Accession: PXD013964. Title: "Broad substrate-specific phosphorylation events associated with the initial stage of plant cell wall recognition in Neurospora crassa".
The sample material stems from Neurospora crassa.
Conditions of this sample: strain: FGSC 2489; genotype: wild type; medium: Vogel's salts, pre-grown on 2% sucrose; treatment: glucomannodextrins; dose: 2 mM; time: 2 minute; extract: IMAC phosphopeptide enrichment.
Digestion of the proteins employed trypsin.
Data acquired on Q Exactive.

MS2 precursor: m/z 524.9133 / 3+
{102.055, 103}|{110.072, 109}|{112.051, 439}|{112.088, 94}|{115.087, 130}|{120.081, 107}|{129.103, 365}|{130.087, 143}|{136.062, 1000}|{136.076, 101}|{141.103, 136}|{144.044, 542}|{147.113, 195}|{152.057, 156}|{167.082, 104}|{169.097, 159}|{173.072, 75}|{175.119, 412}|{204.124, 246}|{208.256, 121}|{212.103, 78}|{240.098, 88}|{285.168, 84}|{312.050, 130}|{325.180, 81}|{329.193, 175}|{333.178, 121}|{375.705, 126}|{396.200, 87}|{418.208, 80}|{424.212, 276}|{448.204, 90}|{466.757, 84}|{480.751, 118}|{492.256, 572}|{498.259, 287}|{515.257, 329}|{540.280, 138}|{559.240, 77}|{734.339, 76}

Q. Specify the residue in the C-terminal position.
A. It is arginine (R).

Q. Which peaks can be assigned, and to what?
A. 175.12 -> y1 +R, 418.21 -> y3 +NE, 515.26 -> y4 +P, 240.10 -> b2 +(pyro)-QQ, 396.20 -> b3 +R, 325.18 -> b5²⁺ +PR, 540.28 -> y9-H3PO4²⁺, 424.21 -> b7-H3PO4²⁺, 480.75 -> b8-H3PO4²⁺, 212.10 -> a2, 492.26 -> parent-H3PO4³⁺, 102.06 -> E immonium, 112.09 -> R-NH3 immonium

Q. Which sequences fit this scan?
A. (pyro)-QQRPRES(ph)LPNER
How sure: very strong, 99%
Runners-up: none

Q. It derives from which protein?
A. Transcription factor (NCU10258, V5IPR6), residues 65 to 76.

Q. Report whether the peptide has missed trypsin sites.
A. It contains 1, located after R5.

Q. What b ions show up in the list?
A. b2, b3 and b5.

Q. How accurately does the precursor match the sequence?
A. The mass error is -1.6 ppm, as the calculated m/z is 524.9141.